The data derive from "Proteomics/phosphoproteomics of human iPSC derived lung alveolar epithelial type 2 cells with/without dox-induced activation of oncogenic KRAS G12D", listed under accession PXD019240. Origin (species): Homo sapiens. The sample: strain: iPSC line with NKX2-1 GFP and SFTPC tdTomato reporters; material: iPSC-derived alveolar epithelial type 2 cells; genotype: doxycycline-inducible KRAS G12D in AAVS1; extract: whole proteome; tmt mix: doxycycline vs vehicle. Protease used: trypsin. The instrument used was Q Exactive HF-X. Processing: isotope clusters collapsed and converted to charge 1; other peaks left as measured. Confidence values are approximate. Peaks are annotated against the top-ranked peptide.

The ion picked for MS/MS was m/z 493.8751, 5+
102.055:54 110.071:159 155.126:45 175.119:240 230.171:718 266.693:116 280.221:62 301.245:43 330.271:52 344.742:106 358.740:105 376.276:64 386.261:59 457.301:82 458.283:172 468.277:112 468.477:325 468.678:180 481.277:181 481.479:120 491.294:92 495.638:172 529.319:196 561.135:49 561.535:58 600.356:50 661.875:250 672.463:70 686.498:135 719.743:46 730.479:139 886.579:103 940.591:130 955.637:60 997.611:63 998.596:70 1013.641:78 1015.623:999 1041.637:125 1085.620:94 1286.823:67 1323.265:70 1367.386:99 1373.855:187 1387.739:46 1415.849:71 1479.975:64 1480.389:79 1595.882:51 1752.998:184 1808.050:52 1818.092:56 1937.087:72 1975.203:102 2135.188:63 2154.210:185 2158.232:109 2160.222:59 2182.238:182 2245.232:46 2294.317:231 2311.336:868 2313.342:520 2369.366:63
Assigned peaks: y1 at 175.119, y4 at 730.479, y5 at 886.579, y6 at 1015.623, b2 at 686.498, b5 at 1041.637, y6-H2O at 997.611, y6-NH3 at 998.596, a1 at 301.245, a5 at 1013.641, imm. E at 102.055, whole tag at 230.171
Leading candidate: [+229.1629]-VK[+229.1629]PEEM[+15.9949]M[+15.9949]DERPK[+229.1629]TR (strong, 90%)
Mods: a TMT 6/10/11-plex tag on the N-terminus, a TMT 6/10/11-plex tag on K2, oxidation on M6, oxidation on M7 and a TMT 6/10/11-plex tag on K12
Formula: C96[13C]12H184N25[15N]3O32S2
Theoretical neutral mass: 2464.3387 Da
Precursor mass error: +0.2 ppm
Matched intensity: 29%
Backbone bonds with an ion: 6 of 13
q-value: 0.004
Protein match: Apoptotic chromatin condensation inducer in the nucleus (ACIN1, Q9UKV3)
Precursor neutral mass: 2464.339 Da